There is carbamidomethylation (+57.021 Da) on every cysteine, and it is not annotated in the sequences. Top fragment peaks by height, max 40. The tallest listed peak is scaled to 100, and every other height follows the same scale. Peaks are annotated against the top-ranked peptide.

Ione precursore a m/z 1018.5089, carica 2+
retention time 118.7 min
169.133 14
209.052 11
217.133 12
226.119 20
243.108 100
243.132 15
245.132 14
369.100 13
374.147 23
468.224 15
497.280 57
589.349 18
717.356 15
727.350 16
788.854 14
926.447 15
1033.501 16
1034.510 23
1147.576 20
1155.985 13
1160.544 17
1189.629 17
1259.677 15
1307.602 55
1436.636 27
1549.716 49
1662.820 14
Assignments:
- PQ internal, 226.119
- b2, 243.108
- LE internal, 243.132
- ML internal, 245.132
- b3, 374.147
- y4, 497.280
- y7, 926.447
- y9, 1160.544
- y10, 1307.602
- y11, 1436.636
- y12, 1549.716
- y13, 1662.820
First choice: NQMLLEFSFWNEPQPR, 90%
Mods: none
Elemental formula: C93H134N24O26S
Calculated monoisotopic mass: 2034.9622 Da
Precursor mass error: +20.2 ppm
Bonds covered: 8 of 15
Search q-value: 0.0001
Organism: Felis catus
Order not fixed by the main ion series: N1-Q2, S8-F9, W10-E12, P13-R16

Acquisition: Sample source (organism): Felis catus. Experimental condition: material: brain tissue; health: healthy. The peptides result from digestion with trypsin. The instrument in this experiment was Q Exactive HF; ions were fragmented by HCD.